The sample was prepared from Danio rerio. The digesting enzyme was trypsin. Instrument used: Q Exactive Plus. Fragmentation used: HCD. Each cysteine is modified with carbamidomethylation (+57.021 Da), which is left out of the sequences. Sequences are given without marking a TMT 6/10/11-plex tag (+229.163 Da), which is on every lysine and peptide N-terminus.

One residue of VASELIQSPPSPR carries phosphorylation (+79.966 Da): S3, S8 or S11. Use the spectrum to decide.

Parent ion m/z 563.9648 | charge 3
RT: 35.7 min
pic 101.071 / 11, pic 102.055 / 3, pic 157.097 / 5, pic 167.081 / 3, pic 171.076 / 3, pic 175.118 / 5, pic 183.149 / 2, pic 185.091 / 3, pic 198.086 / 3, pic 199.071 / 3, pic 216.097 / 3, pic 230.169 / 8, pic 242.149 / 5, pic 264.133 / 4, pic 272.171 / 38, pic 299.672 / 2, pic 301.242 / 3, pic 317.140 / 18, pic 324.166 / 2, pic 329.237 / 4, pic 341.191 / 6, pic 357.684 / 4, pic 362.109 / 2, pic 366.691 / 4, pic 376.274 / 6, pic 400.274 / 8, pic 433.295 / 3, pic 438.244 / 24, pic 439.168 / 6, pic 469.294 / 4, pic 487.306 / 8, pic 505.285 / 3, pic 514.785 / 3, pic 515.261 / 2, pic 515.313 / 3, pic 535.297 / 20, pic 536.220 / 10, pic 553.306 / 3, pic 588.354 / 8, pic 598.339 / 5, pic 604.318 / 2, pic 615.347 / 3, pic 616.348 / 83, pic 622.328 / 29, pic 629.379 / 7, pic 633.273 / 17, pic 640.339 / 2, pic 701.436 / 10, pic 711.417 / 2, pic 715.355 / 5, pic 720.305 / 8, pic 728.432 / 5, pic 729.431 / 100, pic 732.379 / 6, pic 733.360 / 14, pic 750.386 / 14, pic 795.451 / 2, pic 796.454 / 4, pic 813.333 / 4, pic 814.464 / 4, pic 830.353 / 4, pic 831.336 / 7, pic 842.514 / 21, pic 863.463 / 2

The site is S11, that is, VASELIQSPPS(+79.97)PR. What is seen for y5 2+ at 317.140, y4 at 536.220 and y5 at 633.273 fits S11 and does not fit S8. When tested against b4 at 616.348, b5 at 729.431 and b6 at 842.514, the placement at S11 holds and the placement at S3 does not.

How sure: high, 99%
Explained peaks: imm. Q 101.071; imm. E 102.055; internal-SP-CO 157.097; internal-SP-H2O 167.081; y1 175.118; internal-SP 185.091; internal-QS-H2O 198.086; internal-QS 216.097; whole tag 230.169; internal-IQ 242.149; y2 272.171; a1 301.242; y5 2+ 317.140; b1 329.237; y3-H3PO4 341.191; internal-PPS(+79.97) 362.109; b2 400.274; y4-H3PO4 438.244; y3 439.168; b3-H2O 469.294; b3 487.306; y5-H3PO4 535.297; y4 536.220; y10-H3PO4 2+ 553.306; a4 588.354; b4-H2O 598.339; b4 616.348; y6-H3PO4 622.328; y5 633.273; a5 701.436; b5-H2O 711.417; y6 720.305; b5 729.431; y7-H3PO4 750.386; y7-H2O 830.353; y7-NH3 831.336; b6 842.514; y8-H3PO4 863.463